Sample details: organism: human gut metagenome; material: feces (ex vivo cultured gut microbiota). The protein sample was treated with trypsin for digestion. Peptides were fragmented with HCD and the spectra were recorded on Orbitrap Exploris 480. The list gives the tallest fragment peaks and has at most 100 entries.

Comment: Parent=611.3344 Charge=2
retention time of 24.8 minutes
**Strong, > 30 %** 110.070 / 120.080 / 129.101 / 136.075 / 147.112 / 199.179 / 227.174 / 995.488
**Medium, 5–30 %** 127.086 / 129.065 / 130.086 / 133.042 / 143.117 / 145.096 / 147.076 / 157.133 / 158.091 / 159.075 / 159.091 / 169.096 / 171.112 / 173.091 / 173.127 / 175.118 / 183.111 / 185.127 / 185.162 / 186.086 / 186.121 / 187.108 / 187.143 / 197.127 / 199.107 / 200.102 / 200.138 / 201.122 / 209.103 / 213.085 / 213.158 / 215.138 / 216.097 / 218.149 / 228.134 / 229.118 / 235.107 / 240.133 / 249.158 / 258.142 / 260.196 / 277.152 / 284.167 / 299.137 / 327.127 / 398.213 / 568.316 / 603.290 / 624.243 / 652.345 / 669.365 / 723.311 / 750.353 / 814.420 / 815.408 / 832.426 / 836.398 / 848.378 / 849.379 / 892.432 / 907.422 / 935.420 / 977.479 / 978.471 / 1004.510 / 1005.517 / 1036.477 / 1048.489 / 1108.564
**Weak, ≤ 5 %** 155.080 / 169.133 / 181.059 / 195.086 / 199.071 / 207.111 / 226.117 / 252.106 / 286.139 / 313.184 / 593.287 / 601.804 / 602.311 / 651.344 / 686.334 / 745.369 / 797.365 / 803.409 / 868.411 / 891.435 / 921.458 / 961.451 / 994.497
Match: ILYYTGINHK
ID confidence: 99%
Could also be: n/a
Modified residues: none
Elemental formula: C58H88N14O15
Monoisotopic mass: 1220.6554 Da
Residues the ladder does not order: G6-I7
Ions assigned:
110.070 imm(H)
129.101 y1-H2O
130.086 y1-NH3
136.075 imm(Y)
147.112 y1
199.179 a2
227.174 b2
284.167 y2
398.213 y3
568.316 y5
669.365 y6
814.420 y7-H2O
832.426 y7
921.458 b8-NH3
977.479 y8-H2O
995.488 y8
1108.564 y9